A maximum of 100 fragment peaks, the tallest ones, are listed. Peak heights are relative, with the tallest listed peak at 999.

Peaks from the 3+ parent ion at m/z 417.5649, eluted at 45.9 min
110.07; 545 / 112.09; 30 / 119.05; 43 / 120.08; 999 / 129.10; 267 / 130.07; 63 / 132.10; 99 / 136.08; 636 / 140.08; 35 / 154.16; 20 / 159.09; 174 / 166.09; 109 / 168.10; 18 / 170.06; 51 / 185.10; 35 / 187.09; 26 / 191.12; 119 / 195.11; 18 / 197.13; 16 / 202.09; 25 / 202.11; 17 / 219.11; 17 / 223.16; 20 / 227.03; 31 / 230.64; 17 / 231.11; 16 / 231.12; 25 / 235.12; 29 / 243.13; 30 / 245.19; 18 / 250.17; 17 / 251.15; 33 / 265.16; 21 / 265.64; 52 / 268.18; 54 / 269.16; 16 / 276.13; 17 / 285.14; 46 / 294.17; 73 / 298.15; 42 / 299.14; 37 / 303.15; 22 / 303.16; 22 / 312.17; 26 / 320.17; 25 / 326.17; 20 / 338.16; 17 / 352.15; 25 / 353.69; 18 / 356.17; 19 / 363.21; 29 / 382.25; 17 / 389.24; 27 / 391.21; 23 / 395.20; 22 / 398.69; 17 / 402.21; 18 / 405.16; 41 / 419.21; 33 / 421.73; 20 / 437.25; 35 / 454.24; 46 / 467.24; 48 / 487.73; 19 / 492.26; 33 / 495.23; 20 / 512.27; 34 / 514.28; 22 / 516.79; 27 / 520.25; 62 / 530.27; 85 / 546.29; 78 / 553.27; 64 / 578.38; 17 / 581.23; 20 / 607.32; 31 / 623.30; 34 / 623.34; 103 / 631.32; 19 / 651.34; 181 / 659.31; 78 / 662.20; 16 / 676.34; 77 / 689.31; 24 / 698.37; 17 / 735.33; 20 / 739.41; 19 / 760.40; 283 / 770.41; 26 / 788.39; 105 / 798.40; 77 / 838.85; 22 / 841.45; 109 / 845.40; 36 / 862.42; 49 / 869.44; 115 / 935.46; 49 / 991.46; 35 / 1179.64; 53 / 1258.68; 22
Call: AFHRPPYHLL (0.99)
Molecular formula: C61H87N17O12 | Share of listed intensity explained: 47% | Precursor neutral mass: 1249.673 Da | Order not shown by the fragments: none
Ions assigned: 132.10 -> y1 | 245.19 -> y2 | 382.25 -> y3 | 739.41 -> y6 | 516.79 -> y8++ | 1179.64 -> y9 | 219.11 -> b2 | 356.17 -> b3 | 512.27 -> b4 | 353.69 -> b6++ | 869.44 -> b7 | 338.16 -> b3-H2O | 191.12 -> a2 | 841.45 -> a7 | 195.11 -> int(PP) | 223.16 -> int(HL-CO) | 251.15 -> int(HL) | 285.14 -> int(FH) | 294.17 -> int(HR) | 495.23 -> int(PPYH) | 514.28 -> int(RPPY) | 110.07 -> imm. H | 112.09 -> imm. R-NH3 | 120.08 -> imm. F | 136.08 -> imm. Y

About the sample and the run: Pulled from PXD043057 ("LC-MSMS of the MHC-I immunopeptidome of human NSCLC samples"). The sample material stems from Homo sapiens. Sample details: material: lung tumor tissue; clinical group: non-small cell lung carcinoma; extract: MHC class I immunoprecipitation (W6/32), eluted peptides. Prep note: protease digestion skipped. Acquisition was done on orbitrap.